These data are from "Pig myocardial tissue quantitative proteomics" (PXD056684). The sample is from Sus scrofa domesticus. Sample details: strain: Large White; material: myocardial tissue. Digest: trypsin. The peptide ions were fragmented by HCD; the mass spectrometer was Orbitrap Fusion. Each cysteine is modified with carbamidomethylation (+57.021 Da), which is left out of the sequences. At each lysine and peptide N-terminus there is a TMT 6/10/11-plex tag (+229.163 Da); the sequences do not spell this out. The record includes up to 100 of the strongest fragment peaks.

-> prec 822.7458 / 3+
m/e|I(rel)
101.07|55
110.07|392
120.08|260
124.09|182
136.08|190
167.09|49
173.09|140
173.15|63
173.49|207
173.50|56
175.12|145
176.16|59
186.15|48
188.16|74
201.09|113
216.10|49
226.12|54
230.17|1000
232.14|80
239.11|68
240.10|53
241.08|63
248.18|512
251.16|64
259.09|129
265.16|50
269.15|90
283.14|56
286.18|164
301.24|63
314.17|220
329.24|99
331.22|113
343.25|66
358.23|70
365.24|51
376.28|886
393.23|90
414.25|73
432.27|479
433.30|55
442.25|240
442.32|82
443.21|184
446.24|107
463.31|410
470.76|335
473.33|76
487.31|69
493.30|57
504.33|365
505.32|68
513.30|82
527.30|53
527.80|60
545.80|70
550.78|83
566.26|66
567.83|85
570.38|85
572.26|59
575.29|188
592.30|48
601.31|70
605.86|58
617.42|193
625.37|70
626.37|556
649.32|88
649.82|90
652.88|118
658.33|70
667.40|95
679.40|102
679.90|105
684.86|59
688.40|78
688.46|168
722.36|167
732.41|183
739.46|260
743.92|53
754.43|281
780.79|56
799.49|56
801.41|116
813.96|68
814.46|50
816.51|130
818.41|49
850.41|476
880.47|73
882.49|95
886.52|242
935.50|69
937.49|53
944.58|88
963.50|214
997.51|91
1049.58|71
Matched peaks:
mz,ion
101.07,imm Q
120.08,imm F
136.08,imm Y
230.17,intact tag
331.22,b1
376.28,y1
414.25,b2-H2O
432.27,b2
463.31,y2
566.26,int PPQQD
626.37,b4
739.46,y4
754.43,b5
882.49,b6
886.52,y5
997.51,b7
1049.58,y6
Putative peptide: TTPPQQDM[+15.9949]DGTYFLYSK
Estimated confidence: 0.99
Modifications: oxidation on M8
Formula: C105[13C]8H170N22[15N]2O35S
Theoretical neutral mass: 2465.2190 Da
Share of listed intensity explained: 35%
Species: Sus scrofa
Observed mass: 2465.216 Da